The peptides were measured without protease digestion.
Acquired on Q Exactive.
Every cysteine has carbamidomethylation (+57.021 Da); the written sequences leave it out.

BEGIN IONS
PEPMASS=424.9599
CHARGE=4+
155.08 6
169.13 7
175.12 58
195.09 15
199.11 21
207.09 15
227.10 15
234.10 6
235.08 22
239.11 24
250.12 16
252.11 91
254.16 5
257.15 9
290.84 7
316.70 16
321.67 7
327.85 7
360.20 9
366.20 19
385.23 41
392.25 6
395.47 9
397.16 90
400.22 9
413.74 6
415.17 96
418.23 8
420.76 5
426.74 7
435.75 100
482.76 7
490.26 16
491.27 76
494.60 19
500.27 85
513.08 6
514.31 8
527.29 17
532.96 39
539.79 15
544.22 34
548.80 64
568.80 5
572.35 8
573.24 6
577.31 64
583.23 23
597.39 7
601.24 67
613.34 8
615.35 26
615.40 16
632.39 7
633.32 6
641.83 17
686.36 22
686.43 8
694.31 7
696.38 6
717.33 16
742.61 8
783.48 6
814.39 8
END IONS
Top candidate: HNYEGPETHTSLRR
Certainty: very high, 99%
Lower-ranked matches: none
Modified residues: none; Elemental formula: C71H109N25O24; Matched intensity: 76%
Peak assignments: 435.75 (y7^2), 415.17 (b3), 252.11 (b2), 397.16 (b3-18), 500.27 (y8^2), 491.27 (y8-18^2), 601.24 (b5), 548.80 (y9^2), 577.31 (y10^2), 175.12 (y1), 385.23 (y6^2), 544.22 (b4), 615.35 (y5-17), 239.11 (internal TH), 583.23 (b5-18), 235.08 (b2-17), 199.11 (internal PE-28), 366.20 (y9^3), 641.83 (y11^2), 316.70 (y5^2), 227.10 (internal PE), 539.79 (y9-18^2), 257.15 (y6^3), 514.31 (y4-17), 632.39 (y5), 290.84 (y7^3), 426.74 (y7-18^2), 573.24 (a5), 155.08 (internal GP), 234.10 (b2-18)